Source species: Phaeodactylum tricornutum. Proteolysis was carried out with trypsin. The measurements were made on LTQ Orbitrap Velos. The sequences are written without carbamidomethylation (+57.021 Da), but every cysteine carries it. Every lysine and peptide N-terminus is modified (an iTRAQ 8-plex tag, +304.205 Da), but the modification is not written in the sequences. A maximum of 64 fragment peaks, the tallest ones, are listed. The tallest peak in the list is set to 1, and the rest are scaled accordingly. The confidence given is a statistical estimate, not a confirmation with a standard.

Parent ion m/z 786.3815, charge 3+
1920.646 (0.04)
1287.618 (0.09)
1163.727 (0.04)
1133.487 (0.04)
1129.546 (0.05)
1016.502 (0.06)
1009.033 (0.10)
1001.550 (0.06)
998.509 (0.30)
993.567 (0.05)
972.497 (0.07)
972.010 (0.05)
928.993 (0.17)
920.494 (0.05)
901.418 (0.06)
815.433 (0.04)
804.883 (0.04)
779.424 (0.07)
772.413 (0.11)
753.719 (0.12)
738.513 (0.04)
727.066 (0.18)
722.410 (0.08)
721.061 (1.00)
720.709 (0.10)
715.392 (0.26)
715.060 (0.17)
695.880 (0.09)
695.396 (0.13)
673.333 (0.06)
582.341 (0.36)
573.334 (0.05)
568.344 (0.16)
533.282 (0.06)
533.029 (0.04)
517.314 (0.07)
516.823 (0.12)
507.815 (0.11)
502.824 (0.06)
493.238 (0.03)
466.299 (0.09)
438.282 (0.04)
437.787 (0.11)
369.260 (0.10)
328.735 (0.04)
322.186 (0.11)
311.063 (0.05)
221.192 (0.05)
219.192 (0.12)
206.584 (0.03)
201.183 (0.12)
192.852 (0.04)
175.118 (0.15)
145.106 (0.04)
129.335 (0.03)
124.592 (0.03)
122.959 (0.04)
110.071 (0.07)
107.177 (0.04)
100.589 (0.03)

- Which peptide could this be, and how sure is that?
  KHGTMPEVS[Phospho]AAAS[Phospho]FR, probability 0.95

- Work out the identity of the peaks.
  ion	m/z
b5++	582.341
y1	175.118
b7++	695.396
b4++	516.823
precursor-H3PO4+++	753.719
b2++	437.787
b4-H2O++	507.815
y2	322.186
b1++	369.260
b3++	466.299
b9-H3PO4++	779.424
imm(H)	110.071
y5-H3PO4	533.282
b5-H2O++	573.334

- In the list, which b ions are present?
  b1, b2, b3, b4, b5 and b7.